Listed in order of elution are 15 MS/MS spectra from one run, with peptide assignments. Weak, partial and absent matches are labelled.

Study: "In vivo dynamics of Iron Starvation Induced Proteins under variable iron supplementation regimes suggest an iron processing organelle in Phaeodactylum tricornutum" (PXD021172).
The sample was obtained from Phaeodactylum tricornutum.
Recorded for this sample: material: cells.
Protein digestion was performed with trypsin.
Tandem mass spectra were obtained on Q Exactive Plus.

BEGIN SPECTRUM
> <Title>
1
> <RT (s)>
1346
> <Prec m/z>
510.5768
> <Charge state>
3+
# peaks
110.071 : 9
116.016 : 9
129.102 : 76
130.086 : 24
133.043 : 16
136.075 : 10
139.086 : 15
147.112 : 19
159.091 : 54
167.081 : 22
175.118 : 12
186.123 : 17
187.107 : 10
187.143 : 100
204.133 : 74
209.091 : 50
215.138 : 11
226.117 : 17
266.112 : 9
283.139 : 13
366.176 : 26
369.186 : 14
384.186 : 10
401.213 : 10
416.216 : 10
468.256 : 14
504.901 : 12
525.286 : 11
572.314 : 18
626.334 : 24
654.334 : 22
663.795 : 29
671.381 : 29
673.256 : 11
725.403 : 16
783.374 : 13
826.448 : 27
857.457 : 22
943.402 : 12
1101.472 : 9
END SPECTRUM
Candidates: {"KN(-nh3)GTC(cam)EWVRPDGK": "75%"}
Fragment matches:
m/z 129.102: y1-H2O
m/z 204.133: y2
m/z 159.091: immonium W
m/z 209.091: b2-NH3
m/z 663.795: b11^2+
m/z 671.381: y6
m/z 366.176: b4-H2O
m/z 130.086: y1-NH3
m/z 857.457: y7
m/z 147.112: y1
m/z 572.314: y5
m/z 186.123: y2-H2O
m/z 226.117: b2
m/z 133.043: immonium C(cam)
m/z 369.186: int(RPD)
m/z 468.256: int(VRPD)
m/z 283.139: b3
m/z 504.901: precursor-NH3^3+
m/z 673.256: b6
m/z 416.216: y4
m/z 187.107: y2-NH3
m/z 384.186: b4
m/z 266.112: b3-NH3

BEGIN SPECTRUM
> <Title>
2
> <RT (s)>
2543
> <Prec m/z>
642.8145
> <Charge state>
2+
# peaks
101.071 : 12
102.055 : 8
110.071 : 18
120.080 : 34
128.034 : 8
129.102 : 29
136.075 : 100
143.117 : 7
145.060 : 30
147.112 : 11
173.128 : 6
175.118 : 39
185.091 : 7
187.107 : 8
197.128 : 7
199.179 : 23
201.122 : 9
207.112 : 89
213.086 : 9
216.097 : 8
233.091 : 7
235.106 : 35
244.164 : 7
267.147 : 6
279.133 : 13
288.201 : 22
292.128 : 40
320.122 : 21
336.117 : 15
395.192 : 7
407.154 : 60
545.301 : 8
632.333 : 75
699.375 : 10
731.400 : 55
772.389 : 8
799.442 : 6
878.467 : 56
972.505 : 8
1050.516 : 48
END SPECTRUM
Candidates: {"AYD(cam)FVSQELR": "90%"}
Protein: Photosystem II D2 protein (psbD, A0T097)
Fragment matches:
m/z 136.075: immonium Y
m/z 207.112: a2
m/z 632.333: y5
m/z 407.154: b3
m/z 878.467: y7
m/z 731.400: y6
m/z 1050.516: y8
m/z 292.128: int(D(cam)F-CO)
m/z 175.118: y1
m/z 235.106: b2
m/z 120.080: immonium F
m/z 288.201: y2
m/z 320.122: int(D(cam)F)
m/z 336.117: int(YD(cam))
m/z 101.071: immonium Q
m/z 216.097: int(SQ)
m/z 545.301: y4
m/z 187.107: int(VS)
m/z 102.055: immonium E

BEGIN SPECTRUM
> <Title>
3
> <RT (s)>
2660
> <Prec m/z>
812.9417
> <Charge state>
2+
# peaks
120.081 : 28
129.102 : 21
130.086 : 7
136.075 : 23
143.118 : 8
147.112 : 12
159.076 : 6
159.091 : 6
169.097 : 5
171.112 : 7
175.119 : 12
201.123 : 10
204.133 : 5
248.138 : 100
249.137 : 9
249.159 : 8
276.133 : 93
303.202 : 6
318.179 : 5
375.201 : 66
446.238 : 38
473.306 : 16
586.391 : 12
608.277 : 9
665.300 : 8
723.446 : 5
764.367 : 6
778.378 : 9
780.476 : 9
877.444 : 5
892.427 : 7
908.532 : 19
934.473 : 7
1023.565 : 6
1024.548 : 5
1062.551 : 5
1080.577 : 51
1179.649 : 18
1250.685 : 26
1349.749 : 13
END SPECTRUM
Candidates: {"(cam)-AFVAVGDGAGHIGLGVK": "70%"}
Fragment matches:
m/z 248.138: a2
m/z 276.133: b2
m/z 375.201: b3
m/z 1080.577: y12
m/z 446.238: b4
m/z 120.081: immonium F
m/z 1250.685: y14
m/z 129.102: y1-H2O
m/z 908.532: y10
m/z 1179.649: y13
m/z 473.306: y5
m/z 1349.749: y15
m/z 586.391: y6
m/z 147.112: y1
m/z 780.476: y8
m/z 143.118: int(VA-CO)
m/z 171.112: int(VA)
m/z 130.086: y1-NH3
m/z 303.202: y3
m/z 723.446: y7
m/z 318.179: int(FVA)

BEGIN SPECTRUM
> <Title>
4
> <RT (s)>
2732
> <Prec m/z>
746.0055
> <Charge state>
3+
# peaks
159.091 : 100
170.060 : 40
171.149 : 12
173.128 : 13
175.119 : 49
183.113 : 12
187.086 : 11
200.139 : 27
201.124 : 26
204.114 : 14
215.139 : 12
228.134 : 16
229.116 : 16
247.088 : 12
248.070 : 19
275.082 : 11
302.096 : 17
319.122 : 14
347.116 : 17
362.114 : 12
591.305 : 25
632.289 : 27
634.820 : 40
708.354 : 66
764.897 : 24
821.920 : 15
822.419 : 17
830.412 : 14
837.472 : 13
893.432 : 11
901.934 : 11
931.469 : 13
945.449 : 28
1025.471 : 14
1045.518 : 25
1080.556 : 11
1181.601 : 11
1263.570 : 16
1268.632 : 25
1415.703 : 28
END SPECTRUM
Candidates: {"WC(cam)SC(cam)NIFSTQDH(cam)AAAAIAR": "65%"}
Fragment matches:
m/z 159.091: immonium W
m/z 708.354: y13^2+
m/z 175.119: y1
m/z 634.820: y12^2+
m/z 945.449: y17^2+
m/z 1415.703: y13
m/z 200.139: int(NI-CO)
m/z 1268.632: y12
m/z 591.305: y11^2+
m/z 764.897: y14^2+
m/z 248.070: int(C(cam)S)
m/z 822.419: y15^2+ isotope
m/z 347.116: b2
m/z 228.134: int(NI)
m/z 821.920: y15^2+
m/z 319.122: a2
m/z 1025.471: y18^2+
m/z 837.472: y8
m/z 247.088: int(C(cam)N-CO)
m/z 362.114: int(SC(cam)N)
m/z 1080.556: y10
m/z 1181.601: y11
m/z 901.934: y16^2+
m/z 275.082: int(C(cam)N)

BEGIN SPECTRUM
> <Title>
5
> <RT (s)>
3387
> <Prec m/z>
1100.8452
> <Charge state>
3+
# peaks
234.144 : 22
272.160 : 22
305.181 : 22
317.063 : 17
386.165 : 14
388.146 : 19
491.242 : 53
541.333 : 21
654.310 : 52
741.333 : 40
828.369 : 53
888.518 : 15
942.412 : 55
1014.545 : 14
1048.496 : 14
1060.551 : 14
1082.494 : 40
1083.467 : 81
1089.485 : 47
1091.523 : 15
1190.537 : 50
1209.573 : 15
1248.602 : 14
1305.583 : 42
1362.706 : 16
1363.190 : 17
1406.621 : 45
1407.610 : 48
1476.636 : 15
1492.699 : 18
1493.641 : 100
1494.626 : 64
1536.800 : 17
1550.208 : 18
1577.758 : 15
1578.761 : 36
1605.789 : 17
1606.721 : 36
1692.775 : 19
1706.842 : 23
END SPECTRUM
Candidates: {"TVASNDSEYGQ(deam)LKEAVLSTDTFNSSYGEASK at M+1": "35%", "TVASN(deam)DSEYGQLKEAVLSTDTFNSSYGEASK at M+1": "35%", "TVASNDSEYGQLKEAVLSTDTFNSSYGEASK at M+2": "20%"}
The 1 Da shift has two readings: isotope or deamidation.
Protein: EH domain-containing protein (PHATRDRAFT_42442, B7FRA9)
Fragment matches, assuming the first:
m/z 1493.641: y14
m/z 942.412: y9
m/z 828.369: y8
m/z 491.242: y5
m/z 654.310: y6
m/z 1190.537: y11
m/z 1089.485: y10
m/z 1406.621: y13
m/z 1305.583: y12
m/z 741.333: y7
m/z 1606.721: y15
m/z 272.160: b3
m/z 305.181: y3
m/z 234.144: y2
m/z 388.146: int(ASND)
m/z 1550.208: y29^2+
m/z 1476.636: y14-NH3
m/z 1248.602: y23^2+

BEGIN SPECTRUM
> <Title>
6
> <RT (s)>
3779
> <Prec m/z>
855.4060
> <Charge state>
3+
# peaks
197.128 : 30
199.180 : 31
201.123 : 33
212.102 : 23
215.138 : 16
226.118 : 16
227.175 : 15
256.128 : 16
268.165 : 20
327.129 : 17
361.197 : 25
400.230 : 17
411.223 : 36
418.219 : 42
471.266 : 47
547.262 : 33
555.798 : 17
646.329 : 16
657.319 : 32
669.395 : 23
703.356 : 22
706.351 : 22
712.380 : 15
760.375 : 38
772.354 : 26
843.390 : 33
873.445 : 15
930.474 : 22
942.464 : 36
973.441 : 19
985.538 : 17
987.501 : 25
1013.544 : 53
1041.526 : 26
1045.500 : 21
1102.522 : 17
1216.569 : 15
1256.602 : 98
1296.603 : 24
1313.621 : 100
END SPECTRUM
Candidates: {"LSDDSSLTATLM(ox)PNDNLNVE(cam)WR": "35%"}
Fragment matches:
m/z 1313.621: y10
m/z 760.375: y5
m/z 201.123: b2
m/z 547.262: y3
m/z 657.319: y10^2+
m/z 361.197: y2
m/z 987.501: y7
m/z 1296.603: y10-NH3
m/z 973.441: b10-H2O
m/z 1102.522: y8
m/z 327.129: int(PND)
m/z 646.329: y4
m/z 1216.569: y9

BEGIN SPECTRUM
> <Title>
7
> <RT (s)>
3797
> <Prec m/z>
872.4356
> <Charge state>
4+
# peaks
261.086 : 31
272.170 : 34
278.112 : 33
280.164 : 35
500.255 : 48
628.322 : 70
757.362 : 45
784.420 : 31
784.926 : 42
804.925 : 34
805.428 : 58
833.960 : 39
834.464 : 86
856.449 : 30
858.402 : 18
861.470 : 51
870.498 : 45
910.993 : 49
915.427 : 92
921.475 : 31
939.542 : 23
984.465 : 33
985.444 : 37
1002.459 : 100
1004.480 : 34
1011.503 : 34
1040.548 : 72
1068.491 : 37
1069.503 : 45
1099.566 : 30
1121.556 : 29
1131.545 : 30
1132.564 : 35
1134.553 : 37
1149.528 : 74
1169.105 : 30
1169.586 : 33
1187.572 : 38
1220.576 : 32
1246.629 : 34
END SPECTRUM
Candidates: {"TLASEVLRPGGHYLNIVGSDWAFSGTEQGNGPR at M+1": "90%"}
Protein: Enoyl reductase (ER) domain-containing protein (PTTT1_LOCUS24435, A0A8J9S7J4)
Fragment matches:
m/z 1002.459: y10
m/z 915.427: y9
m/z 1149.528: y11
m/z 1040.548: b20^2+
m/z 628.322: y6
m/z 805.428: b15^2+ isotope
m/z 861.470: b16^2+
m/z 910.993: b17^2+
m/z 500.255: y5
m/z 757.362: y7
m/z 870.498: b8
m/z 985.444: y10-NH3
m/z 1134.553: y21^2+
m/z 272.170: y2
m/z 804.925: b15^2+
m/z 984.465: y10-H2O
m/z 1220.576: y12
m/z 1169.105: b22^2+
m/z 858.402: y8

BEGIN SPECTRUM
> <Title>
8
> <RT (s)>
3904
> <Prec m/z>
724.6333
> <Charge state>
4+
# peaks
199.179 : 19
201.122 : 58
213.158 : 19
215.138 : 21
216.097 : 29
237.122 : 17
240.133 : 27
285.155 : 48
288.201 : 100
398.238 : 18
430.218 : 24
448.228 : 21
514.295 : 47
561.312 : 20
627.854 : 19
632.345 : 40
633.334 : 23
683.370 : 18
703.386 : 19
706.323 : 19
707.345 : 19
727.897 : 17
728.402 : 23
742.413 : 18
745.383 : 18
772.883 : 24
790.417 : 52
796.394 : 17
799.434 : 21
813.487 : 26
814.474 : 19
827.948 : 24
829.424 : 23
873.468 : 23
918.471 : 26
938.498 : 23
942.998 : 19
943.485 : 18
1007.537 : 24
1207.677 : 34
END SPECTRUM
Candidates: {"ANVLVSQEAGNDVNYISLGHSVIPELR at M+1": "90%"}
Protein: Uncharacterized protein (PTTT1_LOCUS13864, A0A8J9X341)
Fragment matches:
m/z 288.201: y2
m/z 285.155: b3
m/z 514.295: y4
m/z 1207.677: y11
m/z 799.434: y14^2+
m/z 398.238: b4
m/z 742.413: y13^2+

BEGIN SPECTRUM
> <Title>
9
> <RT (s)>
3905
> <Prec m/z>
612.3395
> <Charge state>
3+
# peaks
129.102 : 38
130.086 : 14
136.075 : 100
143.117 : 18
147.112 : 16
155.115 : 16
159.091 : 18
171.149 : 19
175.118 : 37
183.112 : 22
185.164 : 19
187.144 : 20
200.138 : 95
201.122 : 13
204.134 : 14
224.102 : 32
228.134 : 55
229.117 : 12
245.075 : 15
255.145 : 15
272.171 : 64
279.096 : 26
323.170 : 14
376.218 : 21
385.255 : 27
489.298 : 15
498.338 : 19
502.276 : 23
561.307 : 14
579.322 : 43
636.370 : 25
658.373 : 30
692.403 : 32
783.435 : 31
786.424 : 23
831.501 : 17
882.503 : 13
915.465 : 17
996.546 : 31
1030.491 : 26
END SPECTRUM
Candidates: {"HTGVLALLDEQC(cam)ILPR": "90%"}
Fragment matches:
m/z 272.171: y2
m/z 579.322: b6
m/z 175.118: y1
m/z 692.403: b7
m/z 658.373: y5
m/z 385.255: y3
m/z 1030.491: y8
m/z 786.424: y6
m/z 498.338: y4
m/z 915.465: y7
m/z 255.145: y2-NH3
m/z 561.307: b6-H2O

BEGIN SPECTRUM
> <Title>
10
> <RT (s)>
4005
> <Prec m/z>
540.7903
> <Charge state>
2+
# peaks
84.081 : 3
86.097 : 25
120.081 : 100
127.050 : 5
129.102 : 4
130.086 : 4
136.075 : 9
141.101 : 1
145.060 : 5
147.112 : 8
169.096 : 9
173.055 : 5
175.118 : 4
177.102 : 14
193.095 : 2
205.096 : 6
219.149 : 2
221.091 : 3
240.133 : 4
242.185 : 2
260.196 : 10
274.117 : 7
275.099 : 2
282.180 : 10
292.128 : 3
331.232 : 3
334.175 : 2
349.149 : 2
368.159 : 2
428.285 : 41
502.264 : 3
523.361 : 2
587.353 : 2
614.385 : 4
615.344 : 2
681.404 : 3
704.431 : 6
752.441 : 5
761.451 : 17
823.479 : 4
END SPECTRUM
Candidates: {"N(deam)GFGYLPALK": "98%"}
Protein: Early light induced protein (LHL1, B7FNY6)
Fragment matches:
m/z 120.081: immonium F
m/z 428.285: y4
m/z 86.097: immonium L/I
m/z 761.451: y7
m/z 177.102: int(GF-CO)
m/z 282.180: int(LPA)
m/z 260.196: y2
m/z 169.096: int(PA)
m/z 136.075: immonium Y
m/z 147.112: y1
m/z 704.431: y6
m/z 205.096: int(GF)
m/z 173.055: b2
m/z 145.060: a2
m/z 129.102: y1-H2O
m/z 130.086: y1-NH3
m/z 84.081: immonium K-NH3
m/z 292.128: a3
m/z 331.232: y3
m/z 221.091: int(GY)
m/z 334.175: int(GYL)
m/z 368.159: int(FGY)
m/z 193.095: int(GY-CO)
m/z 242.185: y2-H2O
m/z 141.101: int(PA-CO)

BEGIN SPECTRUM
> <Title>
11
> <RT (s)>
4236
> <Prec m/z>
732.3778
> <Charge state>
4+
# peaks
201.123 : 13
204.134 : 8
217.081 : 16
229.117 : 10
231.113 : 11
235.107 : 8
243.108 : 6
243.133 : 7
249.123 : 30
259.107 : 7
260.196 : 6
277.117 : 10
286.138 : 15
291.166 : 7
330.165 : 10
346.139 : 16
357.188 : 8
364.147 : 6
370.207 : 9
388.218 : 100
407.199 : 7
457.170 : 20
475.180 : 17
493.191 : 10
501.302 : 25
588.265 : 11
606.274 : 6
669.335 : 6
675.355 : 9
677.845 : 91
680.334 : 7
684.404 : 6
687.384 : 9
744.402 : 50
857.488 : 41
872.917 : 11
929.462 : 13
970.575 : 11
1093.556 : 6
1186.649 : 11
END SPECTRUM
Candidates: {"GIDIQDVDLVIQFDPPRDVDTYVHR at M+1": "60%"}
Fragment matches:
m/z 677.845: y11^2+
m/z 286.138: b3
m/z 929.462: y15^2+
m/z 872.917: y14^2+
m/z 675.355: y5
m/z 680.334: int(PPRDVD)
m/z 669.335: y11-NH3^2+

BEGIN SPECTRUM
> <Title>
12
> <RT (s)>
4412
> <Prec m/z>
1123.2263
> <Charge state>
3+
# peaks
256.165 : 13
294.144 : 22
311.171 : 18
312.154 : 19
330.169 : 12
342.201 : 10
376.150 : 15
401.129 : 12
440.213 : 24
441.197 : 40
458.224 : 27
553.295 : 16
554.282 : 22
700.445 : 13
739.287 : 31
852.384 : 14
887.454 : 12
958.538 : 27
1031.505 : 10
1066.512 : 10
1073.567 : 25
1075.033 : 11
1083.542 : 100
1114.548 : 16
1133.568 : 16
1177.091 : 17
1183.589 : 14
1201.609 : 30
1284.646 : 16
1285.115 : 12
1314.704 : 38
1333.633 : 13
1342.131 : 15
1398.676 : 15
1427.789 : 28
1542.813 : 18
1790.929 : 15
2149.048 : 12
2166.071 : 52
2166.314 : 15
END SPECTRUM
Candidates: {"QTVEILDSESVPYDTFDILQDEEVRQGLK at M+1": "90%"}
Protein: Thioredoxin domain-containing protein (PTTT1_LOCUS9128, A0A8J9S1N0)
Fragment matches:
m/z 1083.542: y18^2+
m/z 2166.071: b19
m/z 441.197: b4-NH3
m/z 1314.704: y11
m/z 1201.609: b11
m/z 1427.789: y12
m/z 458.224: b4
m/z 958.538: y8
m/z 1073.567: y9
m/z 440.213: b4-H2O
m/z 554.282: b5-NH3
m/z 312.154: b3-NH3
m/z 311.171: b3-H2O
m/z 1542.813: y13
m/z 1284.646: y22^2+
m/z 553.295: b5-H2O
m/z 1790.929: y15
m/z 1398.676: y24^2+
m/z 376.150: int(PYD)
m/z 1342.131: y23^2+
m/z 1183.589: b11-H2O
m/z 700.445: y6
m/z 1333.633: y23-NH3^2+
m/z 2149.048: b19-NH3
m/z 887.454: y15-NH3^2+
m/z 330.169: int(TVE)
m/z 1075.033: y18-NH3^2+
m/z 342.201: int(VEI)

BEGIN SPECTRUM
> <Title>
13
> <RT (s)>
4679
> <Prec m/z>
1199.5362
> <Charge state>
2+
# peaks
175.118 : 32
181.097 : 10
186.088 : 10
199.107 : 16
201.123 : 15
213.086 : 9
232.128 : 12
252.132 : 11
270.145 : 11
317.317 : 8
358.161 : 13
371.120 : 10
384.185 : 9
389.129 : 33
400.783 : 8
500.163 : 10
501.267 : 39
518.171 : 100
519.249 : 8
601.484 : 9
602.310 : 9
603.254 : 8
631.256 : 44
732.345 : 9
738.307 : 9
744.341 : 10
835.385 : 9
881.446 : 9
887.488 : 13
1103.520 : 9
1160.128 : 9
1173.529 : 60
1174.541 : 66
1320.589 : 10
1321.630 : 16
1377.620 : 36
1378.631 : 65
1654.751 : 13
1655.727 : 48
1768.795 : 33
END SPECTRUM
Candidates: {"(cam)-DTDEIINYGFPC(cam)FAYSTTAR": "20%", "DTD(cam)EIINYGFPC(cam)FAYSTTAR": "10%", "D(cam)TDEIINYGFPC(cam)FAYSTTAR": "10%"}
These differ only in where the modification sits.
Fragment matches, assuming the first:
m/z 518.171: b4
m/z 1174.541: y10 isotope
m/z 1173.529: y10
m/z 631.256: b5
m/z 1377.620: y12
m/z 389.129: b3
m/z 175.118: y1
m/z 358.161: int(DEI)
m/z 1320.589: y11
m/z 744.341: b6
m/z 371.120: b3-H2O
m/z 500.163: b4-H2O

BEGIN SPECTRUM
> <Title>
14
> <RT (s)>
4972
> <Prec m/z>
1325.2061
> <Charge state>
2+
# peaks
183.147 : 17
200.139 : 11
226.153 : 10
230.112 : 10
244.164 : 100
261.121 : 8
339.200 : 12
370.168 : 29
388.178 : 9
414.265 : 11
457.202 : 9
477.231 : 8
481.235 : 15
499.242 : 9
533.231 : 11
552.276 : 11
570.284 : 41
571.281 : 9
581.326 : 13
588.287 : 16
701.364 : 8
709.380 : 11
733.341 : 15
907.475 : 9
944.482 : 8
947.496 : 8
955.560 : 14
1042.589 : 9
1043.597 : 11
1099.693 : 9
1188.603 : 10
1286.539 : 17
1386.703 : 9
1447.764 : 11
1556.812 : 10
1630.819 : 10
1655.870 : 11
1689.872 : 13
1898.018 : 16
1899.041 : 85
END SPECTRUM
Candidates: {"SLSATGAYPIGALEQFSPTIMVAVPK at M+1": "60%"}
Fragment matches:
m/z 244.164: y2
m/z 570.284: b7-H2O
m/z 588.287: b7
m/z 1898.018: y18
m/z 733.341: b8-H2O
m/z 955.560: y9
m/z 581.326: int(PIGALE)
m/z 339.200: int(PIGA)
m/z 1043.597: y10 isotope
m/z 414.265: y4
m/z 230.112: int(ATG)
m/z 226.153: y2-H2O
m/z 1042.589: y10
m/z 499.242: b6-H2O

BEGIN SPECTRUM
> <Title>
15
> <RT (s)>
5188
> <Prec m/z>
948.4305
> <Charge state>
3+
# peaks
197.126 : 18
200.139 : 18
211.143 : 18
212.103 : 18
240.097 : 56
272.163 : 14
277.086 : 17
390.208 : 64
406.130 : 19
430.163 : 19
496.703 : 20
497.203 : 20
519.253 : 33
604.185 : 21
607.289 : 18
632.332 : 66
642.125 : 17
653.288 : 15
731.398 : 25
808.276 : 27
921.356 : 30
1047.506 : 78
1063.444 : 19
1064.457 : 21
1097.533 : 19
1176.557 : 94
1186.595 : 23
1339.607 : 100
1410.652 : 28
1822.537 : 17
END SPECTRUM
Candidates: not identified